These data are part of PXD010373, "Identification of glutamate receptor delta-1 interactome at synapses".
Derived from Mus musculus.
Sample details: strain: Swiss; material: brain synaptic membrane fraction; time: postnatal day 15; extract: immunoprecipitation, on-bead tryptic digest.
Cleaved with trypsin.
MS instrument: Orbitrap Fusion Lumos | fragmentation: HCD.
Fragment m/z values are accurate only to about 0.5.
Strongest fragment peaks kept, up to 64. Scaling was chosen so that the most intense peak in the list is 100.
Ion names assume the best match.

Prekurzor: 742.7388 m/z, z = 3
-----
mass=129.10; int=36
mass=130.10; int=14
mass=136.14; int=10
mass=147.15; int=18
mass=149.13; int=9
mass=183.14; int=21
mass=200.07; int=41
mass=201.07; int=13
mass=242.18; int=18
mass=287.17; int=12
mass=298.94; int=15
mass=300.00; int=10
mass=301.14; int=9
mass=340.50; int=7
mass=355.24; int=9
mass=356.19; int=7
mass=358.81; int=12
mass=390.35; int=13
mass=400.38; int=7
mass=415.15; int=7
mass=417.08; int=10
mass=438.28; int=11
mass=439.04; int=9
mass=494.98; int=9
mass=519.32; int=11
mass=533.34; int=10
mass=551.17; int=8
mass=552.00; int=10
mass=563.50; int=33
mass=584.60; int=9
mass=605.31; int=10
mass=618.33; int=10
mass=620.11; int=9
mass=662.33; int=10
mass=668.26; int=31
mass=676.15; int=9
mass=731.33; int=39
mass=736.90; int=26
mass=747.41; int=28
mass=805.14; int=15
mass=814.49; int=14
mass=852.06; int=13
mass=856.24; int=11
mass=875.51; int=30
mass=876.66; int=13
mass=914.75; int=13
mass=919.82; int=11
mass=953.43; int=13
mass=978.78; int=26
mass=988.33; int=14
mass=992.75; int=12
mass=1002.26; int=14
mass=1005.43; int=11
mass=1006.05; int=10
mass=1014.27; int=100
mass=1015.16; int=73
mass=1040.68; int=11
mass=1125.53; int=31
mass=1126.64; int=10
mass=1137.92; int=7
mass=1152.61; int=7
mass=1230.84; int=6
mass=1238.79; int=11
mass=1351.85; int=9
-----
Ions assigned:
- 147.15: y_1
- 390.35: y_3
- 519.32: y_4
- 618.33: y_5
- 747.41: y_6
- 875.51: y_7
- 438.28: y_7 2+
- 988.33: y_8
- 494.98: y_8 2+
- 551.17: y_9 2+
- 1230.84: y_10
- 978.78: y_16 2+
- 1014.27: y_17 2+
- 200.07: b_2
- 400.38: b_4
- 1125.53: b_10
- 563.50: b_10 2+
- 1238.79: b_11
- 620.11: b_11 2+
- 1351.85: b_12
- 805.14: b_14 2+
- 1040.68: b_18 2+
- 129.10: y_1-H2O
- 183.14: b_2-NH3
- 731.33: b_13-H2O 2+
- 736.90: prec-H2O 3+
- 876.66: y_7 iso1
- 1126.64: b_10 iso1
ID: AQAEVDRLLEILKEVENEK (99%)
Molecular formula: C96H164N26O34
Calculated mass: 2225.1903 Da
Share of listed intensity explained: 56%
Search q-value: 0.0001
Organism: Mus musculus
Observed mass: 2225.195 Da
Stretches of unproven order: A1-Q2, V5-L9, N17-E18